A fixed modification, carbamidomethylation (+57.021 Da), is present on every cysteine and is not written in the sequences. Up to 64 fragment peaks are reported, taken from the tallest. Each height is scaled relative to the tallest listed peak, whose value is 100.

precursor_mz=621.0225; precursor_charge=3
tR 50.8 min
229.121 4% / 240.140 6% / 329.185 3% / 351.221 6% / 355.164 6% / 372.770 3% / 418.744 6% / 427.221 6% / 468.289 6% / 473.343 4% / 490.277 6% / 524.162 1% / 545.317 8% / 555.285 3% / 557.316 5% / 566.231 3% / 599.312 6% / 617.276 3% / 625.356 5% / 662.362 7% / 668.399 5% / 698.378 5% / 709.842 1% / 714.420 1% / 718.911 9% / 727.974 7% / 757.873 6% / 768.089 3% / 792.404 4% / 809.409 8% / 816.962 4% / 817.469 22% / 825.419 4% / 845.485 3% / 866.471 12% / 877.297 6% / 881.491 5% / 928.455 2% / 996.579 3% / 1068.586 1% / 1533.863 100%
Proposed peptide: VEVPLSEKLPAVTEPPR 99%
Modifications: none | Elemental formula: C84H141N21O26 | Theoretical neutral mass: 1860.0357 Da | Share of listed intensity explained: 59% | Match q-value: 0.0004 | Order not shown by the fragments: E7-K8, P10-A11, T13-R17
Annotated peaks:
- y5, 599.312
- y6 +V, 698.378
- y8 +PA, 866.471
- y9++ +L, 490.277
- y12++ +SEK, 662.362
- y13++ +L, 718.911
- y14 +P, 1533.863
- y15++ +V, 816.962
- y16++ +E, 881.491
- b2 +VE, 229.121
- b6, 625.356
- y10-H2O++, 545.317
- int. PLSE, 427.221
- int. PLSEKL, 668.399

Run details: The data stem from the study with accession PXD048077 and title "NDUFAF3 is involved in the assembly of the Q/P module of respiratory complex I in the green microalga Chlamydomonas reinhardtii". The specimen is from Chlamydomonas reinhardtii. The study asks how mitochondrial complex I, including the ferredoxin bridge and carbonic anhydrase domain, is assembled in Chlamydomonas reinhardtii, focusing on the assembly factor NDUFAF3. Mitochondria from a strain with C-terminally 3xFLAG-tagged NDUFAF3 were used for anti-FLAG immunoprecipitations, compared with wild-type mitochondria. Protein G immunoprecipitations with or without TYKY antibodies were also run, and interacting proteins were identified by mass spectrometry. Sample conditions: material: purified mitochondria; extract: immunoprecipitation eluate. Proteins were digested with trypsin. The instrument used was Q Exactive.